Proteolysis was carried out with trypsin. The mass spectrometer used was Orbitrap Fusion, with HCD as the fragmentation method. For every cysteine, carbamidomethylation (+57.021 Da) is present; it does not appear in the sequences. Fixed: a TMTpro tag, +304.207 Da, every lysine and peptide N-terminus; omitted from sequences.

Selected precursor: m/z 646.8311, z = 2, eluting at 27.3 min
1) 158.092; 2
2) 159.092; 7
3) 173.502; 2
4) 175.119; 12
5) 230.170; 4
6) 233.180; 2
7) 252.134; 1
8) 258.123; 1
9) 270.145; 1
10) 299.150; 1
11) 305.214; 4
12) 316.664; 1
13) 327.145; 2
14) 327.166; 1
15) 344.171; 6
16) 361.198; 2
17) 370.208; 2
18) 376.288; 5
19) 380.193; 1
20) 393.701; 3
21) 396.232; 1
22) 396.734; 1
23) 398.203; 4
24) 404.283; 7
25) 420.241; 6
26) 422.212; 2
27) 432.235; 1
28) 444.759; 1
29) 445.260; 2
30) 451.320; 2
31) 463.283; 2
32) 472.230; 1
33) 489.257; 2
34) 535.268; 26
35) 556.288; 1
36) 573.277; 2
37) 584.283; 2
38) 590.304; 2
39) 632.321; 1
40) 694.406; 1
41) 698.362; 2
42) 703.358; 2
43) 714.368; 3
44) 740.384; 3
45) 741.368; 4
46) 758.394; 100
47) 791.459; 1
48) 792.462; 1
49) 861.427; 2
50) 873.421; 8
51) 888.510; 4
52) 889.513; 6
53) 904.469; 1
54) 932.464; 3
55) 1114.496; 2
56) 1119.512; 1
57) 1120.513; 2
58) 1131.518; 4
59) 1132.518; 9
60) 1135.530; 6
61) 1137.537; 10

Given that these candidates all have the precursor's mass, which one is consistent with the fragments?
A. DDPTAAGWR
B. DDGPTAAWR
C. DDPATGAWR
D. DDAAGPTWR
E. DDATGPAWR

C, namely DDPATGAWR.

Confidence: 0.99
Fragment matches: y7 758.394; b2 535.268; y1 175.119; y8 873.421; W immonium 159.092; b1 420.241; y2-17 344.171; cleaved tag 305.214; y7-17 741.368; int PATGA 398.203; b7 932.464; y7-18 740.384; y1-17 158.092; y4 489.257; y2 361.198; b6 861.427; b4 703.358; int PATGAW 584.283; y5 590.304; y5-17 573.277; int PAT 270.145; y4-17 472.230; int PATG 327.166; y3 432.235; int PAT-18 252.134; b3 632.321; int AW 258.123; a7 904.469